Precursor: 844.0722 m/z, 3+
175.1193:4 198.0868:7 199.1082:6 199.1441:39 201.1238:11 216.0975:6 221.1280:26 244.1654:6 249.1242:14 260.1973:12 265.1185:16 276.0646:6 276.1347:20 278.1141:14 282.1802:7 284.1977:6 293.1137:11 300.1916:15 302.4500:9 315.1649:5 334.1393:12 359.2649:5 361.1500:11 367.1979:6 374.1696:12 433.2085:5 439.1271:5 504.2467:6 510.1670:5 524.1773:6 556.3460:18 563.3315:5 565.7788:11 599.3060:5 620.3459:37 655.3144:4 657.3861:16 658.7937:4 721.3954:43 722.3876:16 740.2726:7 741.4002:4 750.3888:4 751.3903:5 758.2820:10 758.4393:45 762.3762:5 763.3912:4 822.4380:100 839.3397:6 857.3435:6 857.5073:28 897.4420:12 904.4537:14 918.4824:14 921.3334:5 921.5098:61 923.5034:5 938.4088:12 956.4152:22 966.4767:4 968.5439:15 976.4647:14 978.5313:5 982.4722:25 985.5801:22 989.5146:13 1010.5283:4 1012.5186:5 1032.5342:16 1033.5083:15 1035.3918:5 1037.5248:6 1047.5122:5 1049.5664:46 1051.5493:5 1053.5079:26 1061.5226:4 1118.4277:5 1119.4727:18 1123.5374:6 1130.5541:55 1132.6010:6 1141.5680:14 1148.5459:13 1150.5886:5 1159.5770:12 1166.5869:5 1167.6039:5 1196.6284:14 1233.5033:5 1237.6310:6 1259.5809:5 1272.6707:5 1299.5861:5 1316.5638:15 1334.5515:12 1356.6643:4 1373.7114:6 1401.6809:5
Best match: VVTFC[Carbamidomethyl]DYAYNTFQVTTGGM[Oxidation]VLK
Reliability: 99%
Mods: carbamidomethylation on C5 and oxidation on M19 | Molecular formula: C114H172N26O35S2 | Monoisotopic mass: 2529.1920 Da | Precursor mass error: +1.1 ppm | Explained intensity: 46% | Bond coverage: 14 of 21 | Order not shown by the fragments: F4-A8, G18-M19, L21-K22
Peaks accounted for: 822.4380 [y(8)], 921.5098 [y(9)], 1049.5664 [y(10)], 758.4393 [y(8)-CH4SO], 721.3954 [y(7)], 199.1441 [b(2)], 620.3459 [y(6)], 857.5073 [y(9)-CH4SO], 956.4152 [b(8)], 556.3460 [y(6)-CH4SO], 1119.4727 [b(9)], 1032.5342 [y(10)-NH3], 300.1916 [b(3)], 1316.5638 [b(11)-H2O], 1196.6284 [y(11)], 1334.5515 [b(11)], 260.1973 [y(2)], 938.4088 [b(8)-H2O], 198.0868 [internal TGG-H2O], 282.1802 [b(3)-H2O], 524.1773 [internal TFC[Carbamidomethyl]D], 216.0975 [internal TGG], 439.1271 [internal C[Carbamidomethyl]DY], 359.2649 [y(3)], 1233.5033 [b(10)], 510.1670 [internal C[Carbamidomethyl]DYA], 563.3315 [y(5)]

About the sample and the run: The biological source of the sample is Homo sapiens. Plasma depleted of six abundant proteins (Hu6 affinity cartridge), short SDS-PAGE migration, single band excised, trypsin digestion, label-free LC-MS/MS on Q Exactive HF. Conditions of this sample: material: depleted plasma; time: baseline; treatment: none (pre-treatment); clinical group: axial spondyloarthritis, non-responder. Proteins were cut into peptides with trypsin. The instrument used was Q Exactive HF.